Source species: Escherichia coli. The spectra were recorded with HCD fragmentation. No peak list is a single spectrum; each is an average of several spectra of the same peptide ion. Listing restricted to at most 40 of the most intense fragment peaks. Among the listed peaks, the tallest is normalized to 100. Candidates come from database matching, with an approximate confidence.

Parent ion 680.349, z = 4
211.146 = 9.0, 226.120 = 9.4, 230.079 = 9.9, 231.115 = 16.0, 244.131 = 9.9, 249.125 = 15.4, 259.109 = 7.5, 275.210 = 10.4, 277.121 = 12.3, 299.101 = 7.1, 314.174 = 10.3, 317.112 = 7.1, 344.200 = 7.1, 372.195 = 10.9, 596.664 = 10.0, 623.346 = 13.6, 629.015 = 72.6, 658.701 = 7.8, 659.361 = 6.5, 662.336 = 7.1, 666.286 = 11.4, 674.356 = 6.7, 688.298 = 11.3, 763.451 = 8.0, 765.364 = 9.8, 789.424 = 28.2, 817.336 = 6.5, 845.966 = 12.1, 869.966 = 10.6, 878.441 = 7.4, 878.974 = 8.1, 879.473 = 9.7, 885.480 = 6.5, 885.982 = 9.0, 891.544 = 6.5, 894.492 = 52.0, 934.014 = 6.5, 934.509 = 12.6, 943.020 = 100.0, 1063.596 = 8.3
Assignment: EFIDNSQPPLSEVNQEKFNNIKK (0.90)
Mods: none
Theoretical neutral mass: 2717.3661 Da
Explained intensity: 77%
Stretches of unproven order: E1-F2, I3-Q7, S11-E16, F18-I21
Annotation:
211.146 = 9.0 internal-PL, 226.120 = 9.4 internal-QP, 230.079 = 9.9 internal-DN, 231.115 = 16.0 ?, 244.131 = 9.9 ?, 249.125 = 15.4 a2, 259.109 = 7.5 b2-H2O, 275.210 = 10.4 y2, 277.121 = 12.3 b2, 299.101 = 7.1 internal-DNS-H2O, 314.174 = 10.3 ?, 317.112 = 7.1 internal-DNS, 344.200 = 7.1 ?, 372.195 = 10.9 b3-H2O, 596.664 = 10.0 y15 3+, 623.346 = 13.6 internal-PPLSEV, 629.015 = 72.6 y16 3+, 658.701 = 7.8 ?, 659.361 = 6.5 ?, 662.336 = 7.1 ?, 666.286 = 11.4 ?, 674.356 = 6.7 ?, 688.298 = 11.3 b6-H2O, 763.451 = 8.0 y6, 765.364 = 9.8 ?, 789.424 = 28.2 y13 2+, 817.336 = 6.5 b7-NH3, 845.966 = 12.1 y14 2+, 869.966 = 10.6 ?, 878.441 = 7.4 ?, 878.974 = 8.1 ?, 879.473 = 9.7 ?, 885.480 = 6.5 y15-H2O 2+, 885.982 = 9.0 y15-NH3 2+, 891.544 = 6.5 y7, 894.492 = 52.0 y15 2+, 934.014 = 6.5 y16-H2O 2+, 934.509 = 12.6 y16-NH3 2+, 943.020 = 100.0 y16 2+, 1063.596 = 8.3 ?